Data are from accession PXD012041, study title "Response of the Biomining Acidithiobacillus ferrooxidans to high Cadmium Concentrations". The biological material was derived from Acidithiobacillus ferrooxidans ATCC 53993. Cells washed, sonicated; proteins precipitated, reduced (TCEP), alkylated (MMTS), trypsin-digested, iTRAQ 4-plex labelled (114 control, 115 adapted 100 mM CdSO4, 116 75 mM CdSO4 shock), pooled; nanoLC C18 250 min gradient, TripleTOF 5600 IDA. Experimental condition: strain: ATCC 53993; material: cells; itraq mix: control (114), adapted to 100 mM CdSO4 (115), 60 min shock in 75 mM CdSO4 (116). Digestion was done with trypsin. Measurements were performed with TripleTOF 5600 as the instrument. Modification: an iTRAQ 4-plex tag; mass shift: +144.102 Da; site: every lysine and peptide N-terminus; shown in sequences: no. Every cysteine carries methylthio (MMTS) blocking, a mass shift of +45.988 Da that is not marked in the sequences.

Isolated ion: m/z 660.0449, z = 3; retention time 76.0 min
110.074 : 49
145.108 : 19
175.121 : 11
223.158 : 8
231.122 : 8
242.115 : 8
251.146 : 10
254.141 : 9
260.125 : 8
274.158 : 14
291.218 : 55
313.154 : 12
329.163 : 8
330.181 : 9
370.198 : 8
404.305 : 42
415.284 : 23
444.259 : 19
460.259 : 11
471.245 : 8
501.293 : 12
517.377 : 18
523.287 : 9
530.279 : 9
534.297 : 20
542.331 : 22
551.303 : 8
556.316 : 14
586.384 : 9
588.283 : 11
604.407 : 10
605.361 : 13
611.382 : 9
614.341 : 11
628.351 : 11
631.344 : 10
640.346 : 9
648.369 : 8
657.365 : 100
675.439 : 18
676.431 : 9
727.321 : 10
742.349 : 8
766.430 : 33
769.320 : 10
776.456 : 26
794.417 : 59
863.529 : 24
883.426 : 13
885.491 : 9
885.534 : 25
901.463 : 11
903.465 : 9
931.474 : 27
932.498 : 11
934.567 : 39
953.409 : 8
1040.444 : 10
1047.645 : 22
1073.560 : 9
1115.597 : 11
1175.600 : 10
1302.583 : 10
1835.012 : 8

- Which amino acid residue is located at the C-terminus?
  Residue: lysine (K).

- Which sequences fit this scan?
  {"QGLVDHHLASTASILK": "99%"}

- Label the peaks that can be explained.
  145.108  whole tag
251.146  internal HL
291.218  y1
313.154  b2-NH3
330.181  b2
404.305  y2
415.284  a3
517.377  y3
542.331  b4
604.407  y4
640.346  b5-NH3
657.365  b5
675.439  y5
766.430  a6
794.417  b6
863.529  y7
931.474  b7
934.567  y8
1047.645  y9
1115.597  b9

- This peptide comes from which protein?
  phospholipase C (DN052_14520, A0A2W1KLD3), residues 472 to 487 (not unique: other genes encoding it, 1).

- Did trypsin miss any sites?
  Zero missed sites.

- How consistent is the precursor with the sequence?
  That is an error of -6.2 ppm, since the calculated m/z is 660.0490.

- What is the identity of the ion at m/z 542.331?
  The peak at m/z 542.331 is assigned to b4, which represents the first 4 residues (QGLV), charge 1+.